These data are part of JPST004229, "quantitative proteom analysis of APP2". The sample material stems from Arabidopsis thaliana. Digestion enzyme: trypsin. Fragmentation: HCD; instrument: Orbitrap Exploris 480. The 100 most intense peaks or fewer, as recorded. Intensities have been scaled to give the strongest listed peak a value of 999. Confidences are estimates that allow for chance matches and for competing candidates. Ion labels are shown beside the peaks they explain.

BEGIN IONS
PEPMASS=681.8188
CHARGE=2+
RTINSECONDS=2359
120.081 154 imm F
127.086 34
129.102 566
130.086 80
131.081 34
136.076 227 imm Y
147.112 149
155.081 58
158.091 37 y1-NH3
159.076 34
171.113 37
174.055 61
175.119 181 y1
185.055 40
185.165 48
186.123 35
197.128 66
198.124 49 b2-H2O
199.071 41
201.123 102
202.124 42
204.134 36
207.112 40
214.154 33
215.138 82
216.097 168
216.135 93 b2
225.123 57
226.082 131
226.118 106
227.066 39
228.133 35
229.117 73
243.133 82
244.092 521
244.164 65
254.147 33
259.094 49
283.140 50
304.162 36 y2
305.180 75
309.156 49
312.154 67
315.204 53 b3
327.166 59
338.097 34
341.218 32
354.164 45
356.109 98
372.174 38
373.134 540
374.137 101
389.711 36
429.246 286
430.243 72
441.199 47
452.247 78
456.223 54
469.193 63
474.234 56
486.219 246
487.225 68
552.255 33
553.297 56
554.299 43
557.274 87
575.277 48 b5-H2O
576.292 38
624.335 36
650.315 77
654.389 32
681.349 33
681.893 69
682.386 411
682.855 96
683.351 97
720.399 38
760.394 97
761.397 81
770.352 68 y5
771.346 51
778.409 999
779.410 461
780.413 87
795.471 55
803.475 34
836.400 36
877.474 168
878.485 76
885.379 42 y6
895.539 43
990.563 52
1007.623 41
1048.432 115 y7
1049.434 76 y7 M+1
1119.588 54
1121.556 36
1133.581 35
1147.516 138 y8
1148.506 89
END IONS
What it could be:
1. SKVYDW(kyn)FEER - 0.40
2. anything else - 0.60
Observed mass: 1361.623 Da